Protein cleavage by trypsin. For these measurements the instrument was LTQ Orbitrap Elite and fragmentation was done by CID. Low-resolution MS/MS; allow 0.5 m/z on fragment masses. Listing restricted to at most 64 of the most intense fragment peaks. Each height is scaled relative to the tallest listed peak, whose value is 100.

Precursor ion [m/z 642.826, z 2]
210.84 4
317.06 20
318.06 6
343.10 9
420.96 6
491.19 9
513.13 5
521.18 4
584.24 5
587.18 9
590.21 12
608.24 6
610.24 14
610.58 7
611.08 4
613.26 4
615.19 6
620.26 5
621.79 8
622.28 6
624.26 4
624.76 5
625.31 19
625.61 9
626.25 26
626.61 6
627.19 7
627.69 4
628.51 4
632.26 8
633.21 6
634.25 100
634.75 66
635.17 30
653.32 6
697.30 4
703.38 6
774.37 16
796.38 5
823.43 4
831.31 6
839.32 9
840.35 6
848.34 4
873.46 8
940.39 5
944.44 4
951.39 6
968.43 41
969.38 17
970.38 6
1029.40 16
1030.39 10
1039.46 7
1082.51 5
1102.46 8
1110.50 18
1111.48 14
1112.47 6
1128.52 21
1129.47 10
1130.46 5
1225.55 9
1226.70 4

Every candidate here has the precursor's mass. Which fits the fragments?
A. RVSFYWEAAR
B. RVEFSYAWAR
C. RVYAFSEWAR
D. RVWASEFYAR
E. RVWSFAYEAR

A fits best. Match counts for b and y ions: 10 for A, 4 for B, 4 for C, 6 for D and 4 for E.

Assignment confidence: 0.99
Fragment assignments: 317.06: y3; 632.26: y5; 1029.40: y8; 1128.52: y9; 343.10: b3; 653.32: b5; 839.32: b6; 968.43: b7; 1039.46: b8; 1110.50: b9; 615.19: y5-NH3; 951.39: b7-NH3; 625.31: a5; 940.39: a7; 1082.51: a9; 634.25: prec-H2O++; 634.75: prec-NH3++; 840.35: b6 iso1; 969.38: b7 iso1; 1030.39: y8 iso1; 1129.47: y9 iso1